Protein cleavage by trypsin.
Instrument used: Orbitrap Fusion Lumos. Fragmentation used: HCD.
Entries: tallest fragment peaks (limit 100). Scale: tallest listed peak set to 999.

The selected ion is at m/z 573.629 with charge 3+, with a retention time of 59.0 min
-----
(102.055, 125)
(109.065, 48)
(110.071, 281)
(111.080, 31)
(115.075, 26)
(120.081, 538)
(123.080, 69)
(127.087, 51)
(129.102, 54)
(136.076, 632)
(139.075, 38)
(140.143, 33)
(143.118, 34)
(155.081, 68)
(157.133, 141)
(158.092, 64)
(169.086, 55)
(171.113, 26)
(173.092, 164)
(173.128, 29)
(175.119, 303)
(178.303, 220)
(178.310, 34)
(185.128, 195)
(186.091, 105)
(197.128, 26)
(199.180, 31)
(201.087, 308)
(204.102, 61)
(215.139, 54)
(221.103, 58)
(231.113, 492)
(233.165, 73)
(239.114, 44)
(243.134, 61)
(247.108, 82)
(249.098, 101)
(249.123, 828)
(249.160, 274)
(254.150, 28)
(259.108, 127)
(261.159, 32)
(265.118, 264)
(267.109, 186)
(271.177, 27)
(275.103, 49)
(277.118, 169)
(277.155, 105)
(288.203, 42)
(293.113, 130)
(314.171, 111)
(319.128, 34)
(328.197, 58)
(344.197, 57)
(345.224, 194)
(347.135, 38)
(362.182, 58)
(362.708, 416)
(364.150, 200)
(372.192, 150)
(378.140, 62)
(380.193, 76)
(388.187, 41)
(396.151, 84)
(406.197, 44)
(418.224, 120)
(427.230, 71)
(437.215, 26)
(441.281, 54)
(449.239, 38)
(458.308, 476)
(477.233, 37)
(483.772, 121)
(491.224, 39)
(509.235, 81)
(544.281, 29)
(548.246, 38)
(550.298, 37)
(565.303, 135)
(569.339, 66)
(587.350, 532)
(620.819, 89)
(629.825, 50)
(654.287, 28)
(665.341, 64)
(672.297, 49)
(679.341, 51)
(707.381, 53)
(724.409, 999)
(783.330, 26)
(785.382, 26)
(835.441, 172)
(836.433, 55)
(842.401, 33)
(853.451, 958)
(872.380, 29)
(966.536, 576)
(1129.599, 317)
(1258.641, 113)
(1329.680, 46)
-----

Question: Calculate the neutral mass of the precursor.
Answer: Evaluating 3 × (m/z − 1.00728) gives 1717.865 Da.

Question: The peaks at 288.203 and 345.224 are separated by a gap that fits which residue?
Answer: The gap equals 57.021 and corresponds to glycine (G), which has a residue mass of 57.021.

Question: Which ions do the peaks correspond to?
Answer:
- 175.12: y(1)
- 288.20: y(2)
- 345.22: y(3)
- 458.31: y(4)
- 587.35: y(5)
- 724.41: y(6)
- 362.71: y(6) 2+
- 853.45: y(7)
- 427.23: y(7) 2+
- 966.54: y(8)
- 483.77: y(8) 2+
- 1129.60: y(9)
- 565.30: y(9) 2+
- 1258.64: y(10)
- 629.83: y(10) 2+
- 1329.68: y(11)
- 665.34: y(11) 2+
- 277.12: b(2)
- 158.09: y(1)-NH3
- 271.18: y(2)-NH3
- 328.20: y(3)-NH3
- 441.28: y(4)-NH3
- 569.34: y(5)-H2O
- 707.38: y(6)-NH3
- 835.44: y(7)-H2O
- 836.43: y(7)-NH3
- 418.22: y(7)-H2O 2+
- 620.82: y(10)-H2O 2+
- 259.11: b(2)-H2O
- 372.19: b(3)-H2O
- 102.06: a(1)
- 249.12: a(2)
- 143.12: int(LG-CO)
- 157.13: int(LA-CO)
- 171.11: int(LG)
- 173.09: int(AE-CO)
- 185.13: int(LA)
- 201.09: int(AE)
- 215.14: int(LE-CO)
- 233.17: int(FL-CO)
- 239.11: int(EH-CO)
- 243.13: int(LE)
- 249.10: int(EH-H2O)
- 249.16: int(YL-CO)
- 261.16: int(FL)
- 265.12: int(EY-CO)
- 267.11: int(EH)
- 275.10: int(EY-H2O)
- 277.16: int(YL)
- 293.11: int(EY)
- 314.17: int(LAE)
- 362.18: int(LEH-H2O)
- 364.15: int(AEY)
- 378.14: int(EHE-H2O)
- 380.19: int(LEH)
- 388.19: int(EYL-H2O)
- 396.15: int(EHE)
- 406.20: int(EYL)
- 437.22: int(HELG)
- 477.23: int(LAEY)
- 509.24: int(LEHE)
- 110.07: Imm-H
- 120.08: Imm-F
- 136.08: Imm-Y

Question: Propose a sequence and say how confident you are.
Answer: EFLAEYLEHELGIR
Chance of being right: 99%

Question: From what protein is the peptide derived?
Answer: Phosphate/phosphite/phosphonate ABC transporter substrate-binding protein (O3P69_000063, A0AAW0UVZ1), residues 64 to 77.

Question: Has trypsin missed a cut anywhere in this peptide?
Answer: None were missed.

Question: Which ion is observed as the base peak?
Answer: The ion at m/z 724.409 is y(6), corresponding to the last 6 residues (HELGIR), charge 1+.

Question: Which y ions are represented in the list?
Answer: y1, y2, y3, y4, y5, y6, y7, y8, y9, y10 and y11.